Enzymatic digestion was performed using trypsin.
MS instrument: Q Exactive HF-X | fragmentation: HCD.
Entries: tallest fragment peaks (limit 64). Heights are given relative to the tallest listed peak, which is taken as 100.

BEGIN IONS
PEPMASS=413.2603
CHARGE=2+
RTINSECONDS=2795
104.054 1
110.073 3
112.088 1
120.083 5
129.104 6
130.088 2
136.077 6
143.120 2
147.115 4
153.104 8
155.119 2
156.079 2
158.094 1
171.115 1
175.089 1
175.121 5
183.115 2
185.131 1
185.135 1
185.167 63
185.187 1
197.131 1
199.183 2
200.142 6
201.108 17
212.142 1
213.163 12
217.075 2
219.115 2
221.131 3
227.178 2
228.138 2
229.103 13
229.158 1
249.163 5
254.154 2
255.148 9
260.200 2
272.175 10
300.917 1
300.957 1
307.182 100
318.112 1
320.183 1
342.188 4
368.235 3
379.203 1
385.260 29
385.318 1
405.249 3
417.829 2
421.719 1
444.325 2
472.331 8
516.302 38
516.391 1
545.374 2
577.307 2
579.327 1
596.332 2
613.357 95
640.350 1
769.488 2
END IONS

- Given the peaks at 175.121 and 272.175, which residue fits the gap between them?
  The peaks are 97.054 apart, matching proline (P) with residue mass 97.053.

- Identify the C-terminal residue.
  Arginine, R.

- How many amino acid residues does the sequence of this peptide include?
  Residue count: 7.

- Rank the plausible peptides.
  VIPMLPR
Estimated confidence: 99%
Competing matches: none in contention

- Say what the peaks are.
  immonium M 104.05
immonium R-NH3 112.09
y1-NH3+ 158.09
y1+ 175.12
a2+ 185.17
PM-CO internal 201.11
b2+ 213.16
PM internal 229.10
y2-NH3+ 255.15
y2+ 272.18
y5++ 307.18
IPM internal 342.19
y3-NH3+ 368.24
y3+ 385.26
y4+ 516.30
y5-NH3+ 596.33
y5+ 613.36